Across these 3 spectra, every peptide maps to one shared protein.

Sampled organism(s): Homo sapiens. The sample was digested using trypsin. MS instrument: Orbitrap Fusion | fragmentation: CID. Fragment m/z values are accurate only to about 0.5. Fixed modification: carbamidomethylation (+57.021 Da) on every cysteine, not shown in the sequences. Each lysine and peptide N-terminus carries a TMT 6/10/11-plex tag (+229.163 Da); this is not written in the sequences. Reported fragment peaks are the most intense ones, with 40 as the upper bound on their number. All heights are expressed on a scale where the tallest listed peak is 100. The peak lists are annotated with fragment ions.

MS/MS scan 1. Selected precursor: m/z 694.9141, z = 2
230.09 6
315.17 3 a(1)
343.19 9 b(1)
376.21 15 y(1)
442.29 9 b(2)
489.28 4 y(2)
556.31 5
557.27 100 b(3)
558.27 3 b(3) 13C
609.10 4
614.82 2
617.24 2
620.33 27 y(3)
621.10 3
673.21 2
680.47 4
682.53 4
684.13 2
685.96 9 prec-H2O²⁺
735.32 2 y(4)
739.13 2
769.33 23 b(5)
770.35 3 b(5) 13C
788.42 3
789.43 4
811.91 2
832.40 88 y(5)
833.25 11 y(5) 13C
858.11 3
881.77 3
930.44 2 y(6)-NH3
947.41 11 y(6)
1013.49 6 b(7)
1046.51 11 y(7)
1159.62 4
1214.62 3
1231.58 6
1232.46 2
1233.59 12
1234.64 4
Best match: LVDPDMIK (prob. 0.99)

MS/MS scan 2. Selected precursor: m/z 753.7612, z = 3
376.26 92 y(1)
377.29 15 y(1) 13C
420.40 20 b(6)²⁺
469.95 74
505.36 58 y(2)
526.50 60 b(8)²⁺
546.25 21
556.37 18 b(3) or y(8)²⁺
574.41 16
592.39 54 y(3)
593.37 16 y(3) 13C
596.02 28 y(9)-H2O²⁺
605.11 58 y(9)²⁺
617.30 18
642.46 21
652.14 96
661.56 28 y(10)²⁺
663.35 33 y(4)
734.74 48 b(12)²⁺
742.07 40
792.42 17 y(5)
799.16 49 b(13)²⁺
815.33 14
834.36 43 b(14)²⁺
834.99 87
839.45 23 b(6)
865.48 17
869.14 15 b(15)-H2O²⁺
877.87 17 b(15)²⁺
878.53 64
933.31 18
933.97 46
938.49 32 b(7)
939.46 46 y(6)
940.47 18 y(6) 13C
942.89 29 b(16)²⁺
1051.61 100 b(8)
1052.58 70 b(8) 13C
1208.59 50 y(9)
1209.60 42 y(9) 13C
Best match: VLNPGEVLPTAFEASEK (prob. 0.99)

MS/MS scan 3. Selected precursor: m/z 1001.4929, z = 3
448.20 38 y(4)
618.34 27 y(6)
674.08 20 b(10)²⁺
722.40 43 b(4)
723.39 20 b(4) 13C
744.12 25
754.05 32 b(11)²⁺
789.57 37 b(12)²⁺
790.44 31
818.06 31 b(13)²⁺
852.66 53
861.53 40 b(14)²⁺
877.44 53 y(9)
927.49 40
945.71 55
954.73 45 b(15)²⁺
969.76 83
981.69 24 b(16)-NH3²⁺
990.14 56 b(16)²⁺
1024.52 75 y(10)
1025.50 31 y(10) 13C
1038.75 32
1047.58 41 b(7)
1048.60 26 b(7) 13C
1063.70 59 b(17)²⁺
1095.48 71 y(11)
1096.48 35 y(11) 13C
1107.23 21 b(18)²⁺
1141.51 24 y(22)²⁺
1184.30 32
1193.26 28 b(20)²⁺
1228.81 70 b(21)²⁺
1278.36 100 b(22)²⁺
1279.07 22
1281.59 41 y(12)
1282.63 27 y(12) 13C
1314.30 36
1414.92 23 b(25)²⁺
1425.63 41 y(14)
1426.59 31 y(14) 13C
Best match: LIHEPLDQGNCAGSWAFSTAAVASDR (prob. 0.99)

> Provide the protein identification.
Tubulointerstitial nephritis antigen-like (TINAGL1, Q9GZM7).

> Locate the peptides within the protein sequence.
LVDPDMIK (141-148), VLNPGEVLPTAFEASEK (196-212), LIHEPLDQGNCAGSWAFSTAAVASDR (216-241).

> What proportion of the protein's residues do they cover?
Sequence coverage: 51/467 residues, 11%.